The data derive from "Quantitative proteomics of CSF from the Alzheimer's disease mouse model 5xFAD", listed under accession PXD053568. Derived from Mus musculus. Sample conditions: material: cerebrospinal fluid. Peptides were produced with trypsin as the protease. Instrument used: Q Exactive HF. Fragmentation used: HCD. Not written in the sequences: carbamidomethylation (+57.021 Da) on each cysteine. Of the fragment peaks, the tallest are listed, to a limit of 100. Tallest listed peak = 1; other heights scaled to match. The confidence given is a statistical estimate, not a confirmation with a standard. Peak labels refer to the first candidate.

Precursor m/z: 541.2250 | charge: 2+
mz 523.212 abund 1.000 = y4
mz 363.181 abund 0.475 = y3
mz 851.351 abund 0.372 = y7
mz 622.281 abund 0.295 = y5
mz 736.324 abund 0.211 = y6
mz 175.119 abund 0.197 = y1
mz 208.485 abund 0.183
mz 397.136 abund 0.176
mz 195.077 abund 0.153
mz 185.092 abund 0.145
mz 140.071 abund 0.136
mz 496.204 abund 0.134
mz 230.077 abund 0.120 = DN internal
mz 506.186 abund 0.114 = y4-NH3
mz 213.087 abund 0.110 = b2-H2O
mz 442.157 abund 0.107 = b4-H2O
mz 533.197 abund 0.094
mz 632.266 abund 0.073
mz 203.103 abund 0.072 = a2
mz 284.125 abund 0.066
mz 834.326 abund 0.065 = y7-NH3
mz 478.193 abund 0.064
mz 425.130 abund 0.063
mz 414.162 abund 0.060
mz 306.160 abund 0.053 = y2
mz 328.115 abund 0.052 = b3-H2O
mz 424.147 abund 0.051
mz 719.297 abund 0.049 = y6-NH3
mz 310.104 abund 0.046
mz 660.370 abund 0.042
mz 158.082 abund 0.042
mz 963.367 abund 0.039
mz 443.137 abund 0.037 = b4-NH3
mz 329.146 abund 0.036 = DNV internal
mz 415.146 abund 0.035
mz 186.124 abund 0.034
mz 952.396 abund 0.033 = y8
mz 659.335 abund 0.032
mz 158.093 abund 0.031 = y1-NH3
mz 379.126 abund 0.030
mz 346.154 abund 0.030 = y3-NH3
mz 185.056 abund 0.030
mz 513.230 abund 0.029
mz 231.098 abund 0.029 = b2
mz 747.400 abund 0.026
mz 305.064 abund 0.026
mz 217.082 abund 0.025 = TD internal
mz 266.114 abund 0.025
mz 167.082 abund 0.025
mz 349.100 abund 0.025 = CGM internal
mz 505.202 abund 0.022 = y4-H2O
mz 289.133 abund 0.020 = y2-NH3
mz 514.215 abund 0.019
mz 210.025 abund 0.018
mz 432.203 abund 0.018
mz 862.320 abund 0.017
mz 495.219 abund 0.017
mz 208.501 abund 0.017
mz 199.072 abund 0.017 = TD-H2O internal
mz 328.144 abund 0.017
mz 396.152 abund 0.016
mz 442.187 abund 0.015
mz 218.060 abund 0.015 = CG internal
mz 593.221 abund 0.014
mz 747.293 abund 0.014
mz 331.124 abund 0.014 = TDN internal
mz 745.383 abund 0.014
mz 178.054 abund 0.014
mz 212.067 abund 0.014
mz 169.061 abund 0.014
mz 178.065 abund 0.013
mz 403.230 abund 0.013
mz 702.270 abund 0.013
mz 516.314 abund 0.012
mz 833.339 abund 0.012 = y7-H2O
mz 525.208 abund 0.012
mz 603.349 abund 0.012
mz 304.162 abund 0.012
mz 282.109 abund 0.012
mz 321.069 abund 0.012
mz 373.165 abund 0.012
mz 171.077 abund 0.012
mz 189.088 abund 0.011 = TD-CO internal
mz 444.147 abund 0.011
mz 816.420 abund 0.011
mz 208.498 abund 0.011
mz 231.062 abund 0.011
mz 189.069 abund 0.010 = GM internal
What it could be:
- ETDNVCGMR (99%)
Modifications: only the fixed ones | Formula: C40H68N14O17S2 | Theoretical neutral mass: 1080.4328 Da | Precursor error: +2.4 ppm | From protein: Tumor necrosis factor receptor superfamily member 21 (Tnfrsf21, Q9EPU5) | Residues: 206-214 | Protein's organism: Mus musculus | Order not shown by the fragments: none